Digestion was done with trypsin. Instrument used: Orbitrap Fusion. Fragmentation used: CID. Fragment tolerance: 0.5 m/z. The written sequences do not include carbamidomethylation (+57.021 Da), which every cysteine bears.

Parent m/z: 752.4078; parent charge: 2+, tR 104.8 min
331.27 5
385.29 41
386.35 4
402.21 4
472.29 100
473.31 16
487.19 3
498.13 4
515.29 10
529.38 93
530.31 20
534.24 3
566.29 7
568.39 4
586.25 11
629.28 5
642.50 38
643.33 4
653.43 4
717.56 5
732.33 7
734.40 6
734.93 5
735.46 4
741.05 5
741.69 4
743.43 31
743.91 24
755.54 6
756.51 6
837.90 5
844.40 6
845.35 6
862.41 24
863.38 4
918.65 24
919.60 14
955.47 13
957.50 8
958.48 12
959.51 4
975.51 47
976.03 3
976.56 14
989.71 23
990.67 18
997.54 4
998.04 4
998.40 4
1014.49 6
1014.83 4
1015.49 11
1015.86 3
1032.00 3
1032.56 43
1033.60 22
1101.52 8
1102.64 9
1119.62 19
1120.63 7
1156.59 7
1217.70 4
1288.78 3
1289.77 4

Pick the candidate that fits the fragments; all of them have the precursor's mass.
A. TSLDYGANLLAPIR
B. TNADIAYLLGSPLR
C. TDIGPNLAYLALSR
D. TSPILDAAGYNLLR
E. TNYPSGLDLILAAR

B (TNADIAYLLGSPLR).

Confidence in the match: 0.99
Interpreted peaks:
y3 385.29
y4 472.29
y5 529.38
y6 642.50
y7 755.54
y8 918.65
y9 989.71
y10 1102.64
y11 1217.70
y12 1288.78
b4 402.21
b5 515.29
b6 586.25
b8 862.41
b9 975.51
b10 1032.56
b11 1119.62
b6-H2O 568.39
b7-NH3 732.33
b8-H2O 844.40
b9-H2O 957.50
b9-NH3 958.48
b10-H2O 1014.49
b10-NH3 1015.49
b11-H2O 1101.52
a5 487.19
precursor-H2O 2+ 743.43
y3 13C 386.35
y4 13C 473.31
y5 13C 530.31
y6 13C 643.33
b8 13C 863.38
y8 13C 919.60
b9-NH3 13C 959.51
y9 13C 990.67
b10 13C 1033.60
b11 13C 1120.63